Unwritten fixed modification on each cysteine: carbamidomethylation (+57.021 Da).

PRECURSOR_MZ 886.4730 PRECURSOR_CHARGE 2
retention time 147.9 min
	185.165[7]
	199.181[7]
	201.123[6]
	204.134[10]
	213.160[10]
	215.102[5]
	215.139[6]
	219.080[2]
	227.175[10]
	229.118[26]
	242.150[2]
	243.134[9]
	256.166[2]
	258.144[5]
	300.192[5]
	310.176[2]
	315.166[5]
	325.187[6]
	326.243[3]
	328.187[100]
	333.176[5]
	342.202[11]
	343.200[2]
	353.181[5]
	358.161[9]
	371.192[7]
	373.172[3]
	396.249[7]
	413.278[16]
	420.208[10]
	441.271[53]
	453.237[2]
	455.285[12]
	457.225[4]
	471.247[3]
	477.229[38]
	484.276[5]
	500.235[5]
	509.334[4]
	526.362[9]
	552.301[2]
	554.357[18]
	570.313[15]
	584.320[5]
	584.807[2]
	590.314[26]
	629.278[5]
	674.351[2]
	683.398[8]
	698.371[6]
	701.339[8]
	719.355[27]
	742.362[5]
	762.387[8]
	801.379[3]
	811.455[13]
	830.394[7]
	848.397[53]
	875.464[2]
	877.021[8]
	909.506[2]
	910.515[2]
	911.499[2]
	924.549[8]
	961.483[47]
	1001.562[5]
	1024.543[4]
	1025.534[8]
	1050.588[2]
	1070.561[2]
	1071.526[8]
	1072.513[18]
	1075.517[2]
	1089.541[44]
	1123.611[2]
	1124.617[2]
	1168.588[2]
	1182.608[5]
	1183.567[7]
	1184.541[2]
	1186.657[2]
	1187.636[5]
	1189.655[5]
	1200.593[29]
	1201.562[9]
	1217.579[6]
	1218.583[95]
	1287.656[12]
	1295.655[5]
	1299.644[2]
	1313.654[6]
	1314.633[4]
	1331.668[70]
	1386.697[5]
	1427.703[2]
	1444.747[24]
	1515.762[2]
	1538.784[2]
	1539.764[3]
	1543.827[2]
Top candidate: IDVLLQ(+0.98)QIEELGSEGK (prob. 0.99)
Calculated mass: 1770.9251 Da | Cleavages seen: 13 of 15 | Taxon: Homo sapiens | Measured neutral mass: 1770.931 Da | Residues whose order the peaks leave open: I1-D2, G15-K16
Fragment matches:
b3	328.187
y11	1218.583
y12	1331.668
y8	848.397
b4	441.271
y9	961.483
y10	1089.541
y5	477.229
y7	719.355
b2	229.118
y6	590.314
y13	1444.747
b5	554.357
y10-17	1072.513
a4	413.278
b7	811.455
int. VLLQ(+0.98)	455.285
y2	204.134
y4	420.208
int. LL	227.175
int. VL	213.160
int. LQ(+0.98)	243.134
y11-17	1201.562
a5	526.362
y10-18	1071.526
b6	683.398
y7-18	701.339
y8-18	830.394
int. LL-28	199.181
int. LQ(+0.98)Q	371.192
int. VL-28	185.165
int. LQ(+0.98)-28	215.139
y12-18	1313.654
a2	201.123
int. DV	215.102
y3	333.176
a3	300.192
int. LGS	258.144
y3-18	315.166
int. LLQ(+0.98)Q	484.276
int. Q(+0.98)QIE	500.235
y12-17	1314.633
int. VLL	326.243
b3-18	310.176
int. QI	242.150
y14	1543.827

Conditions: Species of origin: Homo sapiens. Experimental condition: run type: fraction series; material: cell lysate tryptic digest; method: 2D SCX-RP UHPLC-MS/MS, long gradients; fraction: SCX 10 mM salt step. Proteolytic enzyme: trypsin. Frag. method: HCD.